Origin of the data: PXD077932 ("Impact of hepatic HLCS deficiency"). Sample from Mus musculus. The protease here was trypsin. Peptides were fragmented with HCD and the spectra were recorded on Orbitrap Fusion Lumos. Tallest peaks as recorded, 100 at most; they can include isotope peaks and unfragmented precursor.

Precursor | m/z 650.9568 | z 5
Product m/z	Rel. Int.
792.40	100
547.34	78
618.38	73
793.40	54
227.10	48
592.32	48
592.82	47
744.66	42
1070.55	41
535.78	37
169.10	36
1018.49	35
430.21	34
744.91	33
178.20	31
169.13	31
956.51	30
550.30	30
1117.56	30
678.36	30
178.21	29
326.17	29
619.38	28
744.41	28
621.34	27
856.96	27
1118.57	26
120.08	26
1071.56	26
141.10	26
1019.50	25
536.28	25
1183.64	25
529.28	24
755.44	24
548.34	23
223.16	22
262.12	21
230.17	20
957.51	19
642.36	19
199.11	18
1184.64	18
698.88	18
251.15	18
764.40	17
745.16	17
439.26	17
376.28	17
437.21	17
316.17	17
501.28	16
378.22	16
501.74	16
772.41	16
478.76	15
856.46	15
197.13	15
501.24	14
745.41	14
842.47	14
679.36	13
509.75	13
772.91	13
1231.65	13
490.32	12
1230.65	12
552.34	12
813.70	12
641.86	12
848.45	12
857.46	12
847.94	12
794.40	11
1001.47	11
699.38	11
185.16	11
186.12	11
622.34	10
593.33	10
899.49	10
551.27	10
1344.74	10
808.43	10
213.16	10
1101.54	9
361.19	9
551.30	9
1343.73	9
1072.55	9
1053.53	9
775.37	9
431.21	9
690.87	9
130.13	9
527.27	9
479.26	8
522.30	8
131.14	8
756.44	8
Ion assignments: y1 +K[+229.1629] at 376.28; y2 +N at 490.32; y3 +G at 547.34; y4 +A at 618.38; y5 +H at 755.44; y5^2+ at 378.22; y6 +S at 842.47; y7 +G at 899.49; y8 +G at 956.51; y8^2+ at 478.76; y9 +N at 1070.55; y9^2+ at 535.78; y10 +I at 1183.64; y10^2+ at 592.32; y11^2+ +V at 641.86; y12^2+ +N at 698.88; y13^2+ +F at 772.41; y15^2+ +PA at 856.46; b2 +HI at 251.15; b4 +AD at 437.21; b5 +L at 550.30; b6 +A at 621.34; b7 +G at 678.36; b8 +N at 792.40; b10 +PE at 1018.49; b10^2+ at 509.75; b11 +V at 1117.56; b12 +I at 1230.65; b13 +L at 1343.73; y9-NH3 at 1053.53; y9-NH3^2+ at 527.27; y15-NH3^2+ at 847.94; b8-NH3 at 775.37; b10-NH3 at 1001.47; b10-NH3^2+ at 501.24; a2 at 223.16; a5 at 522.30; a8 at 764.40; PA-CO internal at 141.10; PA internal at 169.10; PV-CO internal at 169.13; VI-CO internal at 185.16; PV internal at 197.13; PE-CO internal at 199.11; VI internal at 213.16; PE internal at 227.10; FN internal at 262.12; PAF internal at 316.17; PEV internal at 326.17; FNV internal at 361.19; PAFN internal at 430.21; PEVI internal at 439.26; PAFNV internal at 529.28; PEVIL internal at 552.34; PAFNVI internal at 642.36; immonium F at 120.08; cleaved tag at 230.17; tag reporter at 130.13; tag reporter at 131.14; PAFN internal iso1 at 431.21; y8^2+ iso1 at 479.26; b10-NH3^2+ iso1 at 501.74; y9^2+ iso1 at 536.28; y3 iso1 at 548.34; b5 iso1 at 551.30; y10^2+ iso1 at 592.82; y10^2+ iso2 at 593.33; y4 iso1 at 619.38; b6 iso1 at 622.34; b7 iso1 at 679.36; y12^2+ iso1 at 699.38; y5 iso1 at 756.44; y13^2+ iso1 at 772.91; b8 iso1 at 793.40; b8 iso2 at 794.40; y15-NH3^2+ iso1 at 848.45; y15^2+ iso1 at 856.96; y15^2+ iso2 at 857.46; y8 iso1 at 957.51; b10 iso1 at 1019.50; y9 iso1 at 1071.56; y9 iso2 at 1072.55; b11 iso1 at 1118.57; y10 iso1 at 1184.64; b12 iso1 at 1231.65; b13 iso1 at 1344.74
Candidates:
  HIADLAGNPEVILPVPAFNVINGGSHAGNK[+229.1629] - 0.99
Modifications: a TMT 6/10/11-plex tag on K30; Formula: C143[13C]4H233N40[15N]O42; Error: +0.5 ppm; Share of listed intensity explained: 87%; Backbone bonds with an ion: 24 of 29; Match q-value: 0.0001; Neutral mass: 3249.748 Da; Order not shown by the fragments: H1-I2, A3-D4, P9-E10, P14-V15, P16-A17